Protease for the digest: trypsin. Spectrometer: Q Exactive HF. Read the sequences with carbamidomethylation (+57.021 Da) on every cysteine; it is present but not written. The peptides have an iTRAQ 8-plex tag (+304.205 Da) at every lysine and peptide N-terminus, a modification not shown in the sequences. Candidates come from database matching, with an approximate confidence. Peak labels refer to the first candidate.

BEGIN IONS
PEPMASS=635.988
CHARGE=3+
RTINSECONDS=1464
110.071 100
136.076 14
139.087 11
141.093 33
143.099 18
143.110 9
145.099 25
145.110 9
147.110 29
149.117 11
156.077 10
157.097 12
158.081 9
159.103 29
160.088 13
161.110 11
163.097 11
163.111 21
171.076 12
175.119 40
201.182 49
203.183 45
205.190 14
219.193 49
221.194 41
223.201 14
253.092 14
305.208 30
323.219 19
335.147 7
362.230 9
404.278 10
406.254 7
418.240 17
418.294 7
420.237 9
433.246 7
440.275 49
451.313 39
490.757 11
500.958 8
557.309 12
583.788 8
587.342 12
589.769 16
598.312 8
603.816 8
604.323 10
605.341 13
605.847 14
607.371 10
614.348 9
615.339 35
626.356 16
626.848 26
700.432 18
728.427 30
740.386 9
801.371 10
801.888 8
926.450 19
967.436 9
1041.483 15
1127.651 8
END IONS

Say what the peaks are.
immonium H (110.071), a1 (440.275), y1 (451.313), b2 (615.339), cleaved tag (305.208), b3 (728.427), y5 (926.450), a3 (700.432), y7^2 (589.769), y6 (1041.483), immonium Y (136.076), a2 (587.342), b5^2 (490.757), y3 (740.386), b7^2 (583.788), b4^2 (433.246)

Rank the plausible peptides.
YFIHDGECEK
Confidence: near certain
Alternative assignments: none in contention

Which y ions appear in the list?
y1, y3, y5, y6 and y7.

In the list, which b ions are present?
b2, b3, b4, b5 and b7.

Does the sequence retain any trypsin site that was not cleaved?
Missed cleavages: none.

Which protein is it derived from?
Lectin B isoform 3 (C7M84_007817, A0A423UBL8), residues 137 to 146.